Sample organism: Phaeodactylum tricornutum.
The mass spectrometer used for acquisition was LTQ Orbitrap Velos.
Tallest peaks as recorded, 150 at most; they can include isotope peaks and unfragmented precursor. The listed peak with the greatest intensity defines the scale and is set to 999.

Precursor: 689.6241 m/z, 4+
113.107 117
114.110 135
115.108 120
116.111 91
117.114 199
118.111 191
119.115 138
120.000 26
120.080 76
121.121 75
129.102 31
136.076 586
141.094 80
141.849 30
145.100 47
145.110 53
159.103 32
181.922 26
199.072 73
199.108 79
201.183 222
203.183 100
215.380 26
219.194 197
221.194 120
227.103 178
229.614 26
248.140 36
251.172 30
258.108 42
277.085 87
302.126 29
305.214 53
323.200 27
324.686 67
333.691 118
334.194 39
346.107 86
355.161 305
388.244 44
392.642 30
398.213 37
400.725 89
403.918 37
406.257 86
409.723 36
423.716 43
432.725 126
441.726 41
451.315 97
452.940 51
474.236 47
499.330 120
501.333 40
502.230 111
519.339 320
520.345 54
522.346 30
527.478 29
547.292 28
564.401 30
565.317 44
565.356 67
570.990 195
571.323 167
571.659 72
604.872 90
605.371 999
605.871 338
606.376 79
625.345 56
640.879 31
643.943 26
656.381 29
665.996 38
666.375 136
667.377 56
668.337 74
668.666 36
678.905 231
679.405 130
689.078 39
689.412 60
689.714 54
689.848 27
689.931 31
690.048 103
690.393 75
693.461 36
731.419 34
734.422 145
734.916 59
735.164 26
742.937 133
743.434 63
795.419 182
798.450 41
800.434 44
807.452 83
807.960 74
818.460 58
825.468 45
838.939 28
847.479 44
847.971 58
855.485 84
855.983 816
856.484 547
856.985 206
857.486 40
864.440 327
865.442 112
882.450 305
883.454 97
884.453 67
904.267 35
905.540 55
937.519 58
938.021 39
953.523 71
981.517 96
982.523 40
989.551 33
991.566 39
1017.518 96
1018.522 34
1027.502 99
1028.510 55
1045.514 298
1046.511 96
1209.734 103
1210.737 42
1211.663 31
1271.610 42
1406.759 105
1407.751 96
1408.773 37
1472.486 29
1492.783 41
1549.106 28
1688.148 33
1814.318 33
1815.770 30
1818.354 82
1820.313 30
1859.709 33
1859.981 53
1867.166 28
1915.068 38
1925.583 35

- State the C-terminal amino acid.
  That is lysine (K).

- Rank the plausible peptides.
  (+304.21)-TLM(+15.99)ESYPEQFPDK(+304.21)NK(+304.21) (prob. 99%)

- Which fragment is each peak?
  451.315 = y1, 565.356 = y2, 499.330 = y3++, 1209.734 = y5, 605.371 = y5++, 403.918 = y5+++, 678.905 = y6++, 452.940 = y6+++, 742.937 = y7++, 807.452 = y8++, 855.983 = y9++, 570.990 = y9+++, 937.519 = y10++, 625.345 = y10+++, 406.257 = b1, 519.339 = b2, 666.375 = b3, 795.419 = b4, 882.450 = b5, 1045.514 = b6, 1271.610 = b8, 734.422 = y7-NH3++, 798.450 = y8-H2O++, 501.333 = b2-H2O, 731.419 = b4-CH4SO, 818.460 = b5-CH4SO, 864.440 = b5-H2O, 981.517 = b6-CH4SO, 1027.502 = b6-H2O, 1017.518 = a6, 199.108 = PE-CO internal, 227.103 = PE internal, 258.108 = EQ internal, 277.085 = M(+15.99)E internal, 355.161 = PEQ internal, 502.230 = PEQF internal, 136.076 = Imm-Y, 305.214 = intact tag, 113.107 = reporter, 114.110 = reporter, 115.108 = reporter, 116.111 = reporter, 117.114 = reporter, 118.111 = reporter, 119.115 = reporter, 121.121 = reporter, 520.345 = b2 isotope, 571.323 = y9+++ isotope, 571.659 = y9+++ 2nd isotope, 605.871 = y5++ isotope, 606.376 = y5++ 2nd isotope, 667.377 = b3 isotope, 679.405 = y6++ isotope, 734.916 = y7-NH3++ isotope, 743.434 = y7++ isotope, 807.960 = y8++ isotope, 856.484 = y9++ isotope, 856.985 = y9++ 2nd isotope, 857.486 = y9++ 3rd isotope, 865.442 = b5-H2O isotope, 883.454 = b5 isotope, 884.453 = b5 2nd isotope, 938.021 = y10++ isotope, 982.523 = b6-CH4SO isotope, 1018.522 = a6 isotope, 1028.510 = b6-H2O isotope, 1046.511 = b6 isotope, 1210.737 = y5 isotope